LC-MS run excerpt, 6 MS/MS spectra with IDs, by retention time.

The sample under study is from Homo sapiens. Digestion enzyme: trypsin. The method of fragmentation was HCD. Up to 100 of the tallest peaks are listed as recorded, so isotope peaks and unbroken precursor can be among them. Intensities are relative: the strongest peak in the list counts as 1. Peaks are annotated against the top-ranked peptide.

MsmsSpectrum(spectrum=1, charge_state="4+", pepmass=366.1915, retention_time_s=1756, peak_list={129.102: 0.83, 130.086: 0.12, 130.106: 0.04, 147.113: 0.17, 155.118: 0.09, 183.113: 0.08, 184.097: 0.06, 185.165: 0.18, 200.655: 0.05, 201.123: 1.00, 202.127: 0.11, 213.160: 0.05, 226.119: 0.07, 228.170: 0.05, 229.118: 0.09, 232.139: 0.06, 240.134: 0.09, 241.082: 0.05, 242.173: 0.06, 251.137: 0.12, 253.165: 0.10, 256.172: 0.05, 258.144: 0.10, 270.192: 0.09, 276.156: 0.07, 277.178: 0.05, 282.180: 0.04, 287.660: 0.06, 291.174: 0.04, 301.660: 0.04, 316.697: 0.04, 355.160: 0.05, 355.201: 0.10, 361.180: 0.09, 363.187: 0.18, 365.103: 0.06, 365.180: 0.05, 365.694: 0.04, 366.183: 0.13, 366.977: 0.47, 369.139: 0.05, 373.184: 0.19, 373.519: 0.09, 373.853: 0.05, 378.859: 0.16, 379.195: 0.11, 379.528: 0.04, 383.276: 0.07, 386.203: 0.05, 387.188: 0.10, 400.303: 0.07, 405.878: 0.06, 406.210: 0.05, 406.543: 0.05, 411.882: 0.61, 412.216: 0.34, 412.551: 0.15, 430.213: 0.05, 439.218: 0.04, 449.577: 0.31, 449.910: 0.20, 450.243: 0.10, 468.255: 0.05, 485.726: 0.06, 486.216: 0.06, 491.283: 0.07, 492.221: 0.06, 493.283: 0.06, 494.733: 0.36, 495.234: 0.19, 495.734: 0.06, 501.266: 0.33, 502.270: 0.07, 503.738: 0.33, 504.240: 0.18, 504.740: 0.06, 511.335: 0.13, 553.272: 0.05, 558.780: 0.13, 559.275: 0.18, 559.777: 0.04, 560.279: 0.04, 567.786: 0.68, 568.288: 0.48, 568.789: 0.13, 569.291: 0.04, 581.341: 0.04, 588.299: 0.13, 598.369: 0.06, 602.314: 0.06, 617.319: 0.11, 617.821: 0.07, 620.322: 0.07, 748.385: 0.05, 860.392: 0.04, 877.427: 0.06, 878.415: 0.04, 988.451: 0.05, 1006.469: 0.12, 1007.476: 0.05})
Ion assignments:
129.102 → y(1)-H2O
130.086 → y(1)-NH3
130.106 → y(1)-H2O 13C
147.113 → y(1)
185.165 → int(LV-CO)
201.123 → a(2)
202.127 → a(2) 13C
213.160 → int(LV)
228.170 → int(VK)
229.118 → b(2)
258.144 → y(2)-H2O
276.156 → y(2)
301.660 → y(5)-H2O^2
363.187 → y(3)
378.859 → y(9)^3
379.195 → y(9)^3 13C
379.528 → y(9)^3 13C2
386.203 → int(QEK)
387.188 → int(KEE)
411.882 → y(10)^3
412.216 → y(10)^3 13C
412.551 → y(10)^3 13C2
430.213 → y(7)-H2O^2
439.218 → y(7)^2
449.577 → y(11)^3
449.910 → y(11)^3 13C
450.243 → y(11)^3 13C2
491.283 → y(4)
494.733 → y(8)-H2O^2
495.234 → y(8)-H2O^2 13C
495.734 → y(8)-H2O^2 13C2
503.738 → y(8)^2
504.240 → y(8)^2 13C
504.740 → y(8)^2 13C2
558.780 → y(9)-H2O^2
559.275 → y(9)-NH3^2
559.777 → y(9)-NH3^2 13C
560.279 → y(9)-NH3^2 13C2
567.786 → y(9)^2
568.288 → y(9)^2 13C
568.789 → y(9)^2 13C2
569.291 → y(9)^2 13C3
602.314 → y(5)-H2O
617.319 → y(10)^2
617.821 → y(10)^2 13C
620.322 → y(5)
748.385 → y(6)
860.392 → y(7)-NH3
877.427 → y(7)
988.451 → y(8)-H2O
1006.469 → y(8)
1007.476 → y(8) 13C
Hits:
* N[Deamidated]LVKEEQEKSEK	secure
Mods: deamidation on N1
Calculated monoisotopic mass: 1460.7359 Da

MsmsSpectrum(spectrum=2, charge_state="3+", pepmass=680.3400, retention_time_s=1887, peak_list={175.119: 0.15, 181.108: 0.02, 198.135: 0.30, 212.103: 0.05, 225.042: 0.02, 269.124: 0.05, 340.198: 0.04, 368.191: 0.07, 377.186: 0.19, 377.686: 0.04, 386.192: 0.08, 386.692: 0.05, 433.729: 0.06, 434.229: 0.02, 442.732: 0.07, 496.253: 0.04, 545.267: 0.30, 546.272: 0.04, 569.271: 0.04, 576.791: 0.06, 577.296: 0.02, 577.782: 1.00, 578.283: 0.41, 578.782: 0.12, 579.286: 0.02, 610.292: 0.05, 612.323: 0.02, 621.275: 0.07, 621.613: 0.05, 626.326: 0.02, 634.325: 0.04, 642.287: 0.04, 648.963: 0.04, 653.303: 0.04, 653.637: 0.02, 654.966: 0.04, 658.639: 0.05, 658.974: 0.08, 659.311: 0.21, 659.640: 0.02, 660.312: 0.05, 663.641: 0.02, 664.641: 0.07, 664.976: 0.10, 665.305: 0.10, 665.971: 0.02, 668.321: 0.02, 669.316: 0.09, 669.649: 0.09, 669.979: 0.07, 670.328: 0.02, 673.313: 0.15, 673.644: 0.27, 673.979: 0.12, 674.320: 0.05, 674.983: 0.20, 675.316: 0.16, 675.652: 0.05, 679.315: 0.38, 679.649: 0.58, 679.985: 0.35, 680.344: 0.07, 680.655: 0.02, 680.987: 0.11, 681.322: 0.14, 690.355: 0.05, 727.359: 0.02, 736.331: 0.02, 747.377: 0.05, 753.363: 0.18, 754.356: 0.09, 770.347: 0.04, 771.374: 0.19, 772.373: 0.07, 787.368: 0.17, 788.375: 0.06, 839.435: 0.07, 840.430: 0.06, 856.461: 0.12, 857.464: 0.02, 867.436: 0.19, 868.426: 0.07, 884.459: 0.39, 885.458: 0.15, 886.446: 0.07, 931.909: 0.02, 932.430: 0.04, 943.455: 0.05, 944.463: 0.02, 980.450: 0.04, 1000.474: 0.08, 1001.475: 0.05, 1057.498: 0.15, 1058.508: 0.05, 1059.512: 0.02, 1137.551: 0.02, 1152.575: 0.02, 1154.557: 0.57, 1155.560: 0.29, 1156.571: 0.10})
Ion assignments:
175.119 → y(1)
212.103 → int(NP)
269.124 → int(PGGG)
368.191 → int(PGGGV)
496.253 → int(PGGGVQ)
545.267 → y(5)
546.272 → y(5) 13C
569.271 → y(12)-NH3^2
577.782 → y(12)^2
578.283 → y(12)^2 13C
578.782 → y(12)^2 13C2
579.286 → y(12)^2 13C3
634.325 → y(13)^2
642.287 → y(6)-NH3
653.303 → b(6)-H2O
659.311 → y(6)
660.312 → y(6) 13C
754.356 → b(7)-H2O
770.347 → y(7)-NH3
787.368 → y(7)
788.375 → y(7) 13C
867.436 → b(8)-H2O
868.426 → b(8)-NH3
886.446 → y(8)
943.455 → y(9)
944.463 → y(9) 13C
1000.474 → y(10)
1001.475 → y(10) 13C
1057.498 → y(11)
1058.508 → y(11) 13C
1059.512 → y(11) 13C2
1154.557 → y(12)
1155.560 → y(12) 13C
1156.571 → y(12) 13C2
Hits:
* [Acetyl]-RNPSSSTLPGGGVQNPSADR	probable
Mods: acetylation on the N-terminus
Calculated monoisotopic mass: 2037.9828 Da

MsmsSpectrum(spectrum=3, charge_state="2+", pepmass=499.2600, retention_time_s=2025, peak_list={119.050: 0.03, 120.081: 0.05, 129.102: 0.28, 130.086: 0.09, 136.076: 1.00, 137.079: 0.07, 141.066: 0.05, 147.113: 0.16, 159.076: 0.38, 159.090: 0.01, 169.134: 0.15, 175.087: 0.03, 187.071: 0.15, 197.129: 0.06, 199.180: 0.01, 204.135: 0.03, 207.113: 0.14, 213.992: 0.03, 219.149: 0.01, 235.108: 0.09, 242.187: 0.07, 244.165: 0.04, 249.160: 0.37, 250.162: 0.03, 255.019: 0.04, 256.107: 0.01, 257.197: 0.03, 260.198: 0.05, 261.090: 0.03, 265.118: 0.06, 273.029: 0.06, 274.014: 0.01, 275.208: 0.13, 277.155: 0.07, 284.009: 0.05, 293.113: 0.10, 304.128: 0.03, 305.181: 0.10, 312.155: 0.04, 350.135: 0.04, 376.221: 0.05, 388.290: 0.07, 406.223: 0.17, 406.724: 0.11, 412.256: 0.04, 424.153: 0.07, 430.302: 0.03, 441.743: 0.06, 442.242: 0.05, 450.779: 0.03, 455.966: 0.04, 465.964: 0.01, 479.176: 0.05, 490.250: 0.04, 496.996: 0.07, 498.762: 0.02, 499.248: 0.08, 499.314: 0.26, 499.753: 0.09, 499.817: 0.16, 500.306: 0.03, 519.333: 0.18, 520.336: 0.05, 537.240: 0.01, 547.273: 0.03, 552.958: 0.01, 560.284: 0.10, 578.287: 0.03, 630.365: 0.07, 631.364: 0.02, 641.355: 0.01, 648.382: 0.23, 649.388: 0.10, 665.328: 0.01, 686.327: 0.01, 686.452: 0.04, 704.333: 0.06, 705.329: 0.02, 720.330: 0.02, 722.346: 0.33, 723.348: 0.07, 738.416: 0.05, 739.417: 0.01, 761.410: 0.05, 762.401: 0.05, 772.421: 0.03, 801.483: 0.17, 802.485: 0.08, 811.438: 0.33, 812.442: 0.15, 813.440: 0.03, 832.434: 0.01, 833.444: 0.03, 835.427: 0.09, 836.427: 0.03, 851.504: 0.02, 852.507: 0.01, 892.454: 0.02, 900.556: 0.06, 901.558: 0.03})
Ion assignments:
129.102 → y(1)-H2O
130.086 → y(1)-NH3
136.076 → Imm-Y
137.079 → Imm-Y 13C
147.113 → y(1)
159.090 → Imm-W
257.197 → y(2)-H2O
275.208 → y(2)
406.223 → y(6)^2
406.724 → y(6)^2 13C
519.333 → y(4)
520.336 → y(4) 13C
537.240 → int(YQ[Deamidated]IM)
811.438 → y(6)
812.442 → y(6) 13C
813.440 → y(6) 13C2
Hits:
* WYQ[Deamidated]IMKK	probable
Mods: deamidation on Q3
Calculated monoisotopic mass: 996.5103 Da

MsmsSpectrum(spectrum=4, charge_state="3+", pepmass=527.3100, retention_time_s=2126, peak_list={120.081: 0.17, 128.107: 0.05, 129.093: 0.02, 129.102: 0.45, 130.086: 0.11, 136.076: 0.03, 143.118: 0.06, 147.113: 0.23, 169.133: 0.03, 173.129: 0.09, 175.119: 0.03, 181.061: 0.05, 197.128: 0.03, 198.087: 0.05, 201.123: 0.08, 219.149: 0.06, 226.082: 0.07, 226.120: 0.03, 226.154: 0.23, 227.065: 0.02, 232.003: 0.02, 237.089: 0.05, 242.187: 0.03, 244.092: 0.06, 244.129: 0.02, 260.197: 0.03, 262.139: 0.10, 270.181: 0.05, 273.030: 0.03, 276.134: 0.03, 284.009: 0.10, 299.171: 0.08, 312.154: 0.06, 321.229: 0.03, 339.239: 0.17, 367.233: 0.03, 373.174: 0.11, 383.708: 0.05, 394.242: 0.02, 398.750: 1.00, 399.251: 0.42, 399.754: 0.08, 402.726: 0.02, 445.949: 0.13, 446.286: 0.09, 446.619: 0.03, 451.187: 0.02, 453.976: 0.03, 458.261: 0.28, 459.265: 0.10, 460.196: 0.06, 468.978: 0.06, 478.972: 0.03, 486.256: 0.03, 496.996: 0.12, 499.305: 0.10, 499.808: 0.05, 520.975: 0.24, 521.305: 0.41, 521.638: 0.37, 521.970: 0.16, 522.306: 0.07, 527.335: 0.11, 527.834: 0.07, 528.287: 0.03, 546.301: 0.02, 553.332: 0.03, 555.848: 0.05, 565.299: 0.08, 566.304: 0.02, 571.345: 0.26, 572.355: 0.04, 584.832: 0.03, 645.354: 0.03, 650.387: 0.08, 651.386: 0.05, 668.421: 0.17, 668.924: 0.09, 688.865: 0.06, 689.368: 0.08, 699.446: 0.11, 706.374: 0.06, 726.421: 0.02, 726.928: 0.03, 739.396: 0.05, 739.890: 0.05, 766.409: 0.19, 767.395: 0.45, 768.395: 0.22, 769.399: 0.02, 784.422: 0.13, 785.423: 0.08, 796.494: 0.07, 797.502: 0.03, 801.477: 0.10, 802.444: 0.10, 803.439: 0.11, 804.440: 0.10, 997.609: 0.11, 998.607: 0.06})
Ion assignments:
129.102 → y(1)-H2O
130.086 → y(1)-NH3
147.113 → y(1)
169.133 → int(PV-CO)
197.128 → int(PV)
226.154 → int(PK)
242.187 → int(IK)
244.129 → y(2)-H2O
262.139 → y(2)
299.171 → b(3)
312.154 → int(PVD)
339.239 → int(PKL)
373.174 → int(KQ[Deamidated]D)
383.708 → b(7)-H2O^2
394.242 → b(4)-H2O
398.750 → y(7)^2
399.251 → y(7)^2 13C
399.754 → y(7)^2 13C2
458.261 → y(4)
459.265 → y(4) 13C
486.256 → int(IKQ[Deamidated]D)
521.305 → prec-H2O^3
521.638 → prec-H2O^3 13C
521.970 → prec-H2O^3 13C2
522.306 → prec-H2O^3 13C3
553.332 → y(5)-H2O
571.345 → y(5)
584.832 → y(10)^2
650.387 → int(PKLPVD)
651.386 → int(PKLPVD) 13C
699.446 → y(6)
726.421 → y(13)^2
726.928 → y(13)^2 13C
766.409 → b(7)-H2O
767.395 → b(7)-NH3
768.395 → b(7)-NH3 13C
769.399 → b(7)-NH3 13C2
784.422 → b(7)
785.423 → b(7) 13C
796.494 → y(7)
797.502 → y(7) 13C
Hits:
* QGIIKQ[Deamidated]DPKLPVDK	probable
Mods: deamidation on Q6
Calculated monoisotopic mass: 1578.8981 Da

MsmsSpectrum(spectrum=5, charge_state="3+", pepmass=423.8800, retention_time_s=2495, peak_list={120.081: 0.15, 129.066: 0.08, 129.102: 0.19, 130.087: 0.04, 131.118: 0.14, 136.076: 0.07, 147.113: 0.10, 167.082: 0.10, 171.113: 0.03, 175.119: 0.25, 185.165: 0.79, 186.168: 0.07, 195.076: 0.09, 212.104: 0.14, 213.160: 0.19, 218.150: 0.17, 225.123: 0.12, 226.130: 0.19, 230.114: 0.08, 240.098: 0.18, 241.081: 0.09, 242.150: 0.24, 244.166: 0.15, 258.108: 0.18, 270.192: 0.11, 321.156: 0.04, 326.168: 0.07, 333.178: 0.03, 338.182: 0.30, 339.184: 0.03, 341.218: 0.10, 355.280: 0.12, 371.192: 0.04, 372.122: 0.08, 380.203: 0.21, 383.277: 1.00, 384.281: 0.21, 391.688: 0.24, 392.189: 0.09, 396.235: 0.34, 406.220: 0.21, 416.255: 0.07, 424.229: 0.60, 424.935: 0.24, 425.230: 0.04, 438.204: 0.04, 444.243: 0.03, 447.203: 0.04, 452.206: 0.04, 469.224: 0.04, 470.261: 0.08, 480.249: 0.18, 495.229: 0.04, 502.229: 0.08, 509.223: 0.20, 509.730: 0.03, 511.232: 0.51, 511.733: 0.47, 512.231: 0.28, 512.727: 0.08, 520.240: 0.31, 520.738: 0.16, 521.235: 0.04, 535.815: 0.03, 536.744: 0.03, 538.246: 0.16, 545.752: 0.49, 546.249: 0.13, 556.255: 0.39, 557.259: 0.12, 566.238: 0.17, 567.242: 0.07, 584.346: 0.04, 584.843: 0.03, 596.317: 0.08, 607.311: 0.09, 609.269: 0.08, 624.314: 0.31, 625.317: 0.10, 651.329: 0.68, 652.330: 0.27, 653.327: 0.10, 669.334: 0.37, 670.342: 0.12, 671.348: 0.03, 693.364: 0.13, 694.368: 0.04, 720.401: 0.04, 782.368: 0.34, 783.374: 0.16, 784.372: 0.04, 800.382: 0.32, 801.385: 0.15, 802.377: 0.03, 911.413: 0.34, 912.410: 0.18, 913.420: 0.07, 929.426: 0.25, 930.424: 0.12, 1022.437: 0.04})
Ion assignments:
136.076 → Imm-Y
175.119 → y(1)
185.165 → a(2)
186.168 → a(2) 13C
213.160 → b(2)
321.156 → y(2)-NH3
326.168 → y(5)-H2O^2
338.182 → y(2)
339.184 → y(2) 13C
341.218 → b(3)
371.192 → int(LQE)
391.688 → y(6)-H2O^2
392.189 → y(6)-H2O^2 13C
469.224 → y(3)
470.261 → b(4)
495.229 → int(LSMY)
502.229 → int(LQEM)
520.240 → y(8)-H2O^2
520.738 → y(8)-H2O^2 13C
521.235 → y(8)-H2O^2 13C2
538.246 → y(4)-H2O
556.255 → y(4)
557.259 → y(4) 13C
651.329 → y(5)-H2O
652.330 → y(5)-H2O 13C
669.334 → y(5)
670.342 → y(5) 13C
671.348 → y(5) 13C2
782.368 → y(6)-H2O
783.374 → y(6)-H2O 13C
784.372 → y(6)-H2O 13C2
800.382 → y(6)
801.385 → y(6) 13C
911.413 → y(7)-H2O
912.410 → y(7)-H2O 13C
913.420 → y(7)-H2O 13C2
929.426 → y(7)
930.424 → y(7) 13C
Hits:
* VLQEMLSMYR	probable
Mods: none
Calculated monoisotopic mass: 1268.6257 Da

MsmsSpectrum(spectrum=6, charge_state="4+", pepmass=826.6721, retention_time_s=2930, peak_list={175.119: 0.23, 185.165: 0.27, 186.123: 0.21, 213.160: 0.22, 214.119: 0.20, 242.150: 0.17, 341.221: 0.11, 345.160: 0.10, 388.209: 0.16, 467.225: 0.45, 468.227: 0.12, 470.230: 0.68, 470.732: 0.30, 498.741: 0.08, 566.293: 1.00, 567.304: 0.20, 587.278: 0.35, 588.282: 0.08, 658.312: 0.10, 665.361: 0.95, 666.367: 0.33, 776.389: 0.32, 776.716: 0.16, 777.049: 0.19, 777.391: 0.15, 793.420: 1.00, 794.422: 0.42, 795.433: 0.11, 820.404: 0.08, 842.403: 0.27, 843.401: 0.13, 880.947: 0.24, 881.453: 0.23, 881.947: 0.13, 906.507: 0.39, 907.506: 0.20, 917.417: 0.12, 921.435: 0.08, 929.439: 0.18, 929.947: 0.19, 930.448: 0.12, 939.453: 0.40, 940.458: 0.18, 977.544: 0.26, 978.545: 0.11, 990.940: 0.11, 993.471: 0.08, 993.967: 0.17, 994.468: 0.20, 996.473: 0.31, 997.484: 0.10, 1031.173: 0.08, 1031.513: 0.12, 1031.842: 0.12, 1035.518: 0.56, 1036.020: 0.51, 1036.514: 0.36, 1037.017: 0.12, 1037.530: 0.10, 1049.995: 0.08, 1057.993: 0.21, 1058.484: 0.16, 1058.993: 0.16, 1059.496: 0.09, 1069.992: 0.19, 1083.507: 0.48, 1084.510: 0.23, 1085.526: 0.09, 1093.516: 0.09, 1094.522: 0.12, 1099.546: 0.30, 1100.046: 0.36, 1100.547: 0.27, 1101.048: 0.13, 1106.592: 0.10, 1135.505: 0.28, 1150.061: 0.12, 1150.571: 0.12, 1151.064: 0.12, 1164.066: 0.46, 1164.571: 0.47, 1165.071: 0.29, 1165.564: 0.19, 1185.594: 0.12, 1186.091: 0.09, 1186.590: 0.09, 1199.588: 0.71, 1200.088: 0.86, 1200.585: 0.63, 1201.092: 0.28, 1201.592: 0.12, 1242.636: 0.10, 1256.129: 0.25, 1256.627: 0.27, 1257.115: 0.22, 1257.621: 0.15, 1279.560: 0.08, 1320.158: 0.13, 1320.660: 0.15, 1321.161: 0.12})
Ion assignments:
175.119 → y(1)
185.165 → a(2)
213.160 → b(2)
242.150 → int(LQ)
341.221 → b(3)
388.209 → y(6)-H2O^2
467.225 → y(3)
468.227 → y(3) 13C
566.293 → y(4)
665.361 → y(5)
666.367 → y(5) 13C
793.420 → y(6)
794.422 → y(6) 13C
795.433 → y(6) 13C2
880.947 → b(15)^2
881.453 → b(15)^2 13C
881.947 → b(15)^2 13C2
906.507 → y(7)
907.506 → y(7) 13C
977.544 → y(8)
978.545 → y(8) 13C
1031.173 → y(26)^3
1031.513 → y(26)^3 13C
1031.842 → y(26)^3 13C2
1035.518 → b(18)^2
1036.020 → b(18)^2 13C
1036.514 → b(18)^2 13C2
1037.017 → b(18)^2 13C3
1099.546 → b(19)^2
1100.046 → b(19)^2 13C
1100.547 → b(19)^2 13C2
1101.048 → b(19)^2 13C3
1106.592 → y(9)
1164.066 → b(20)^2
1164.571 → b(20)^2 13C
1165.071 → b(20)^2 13C2
1165.564 → b(20)^2 13C3
1199.588 → b(21)^2
1200.088 → b(21)^2 13C
1200.585 → b(21)^2 13C2
1201.092 → b(21)^2 13C3
1256.129 → b(22)^2
1256.627 → b(22)^2 13C
1320.158 → b(23)^2
1320.660 → b(23)^2 13C
1321.161 → b(23)^2 13C2
Hits:
* VLQEMLSMYRRPGQAPPDQEALQVVYER	probable
Mods: none
Calculated monoisotopic mass: 3302.6540 Da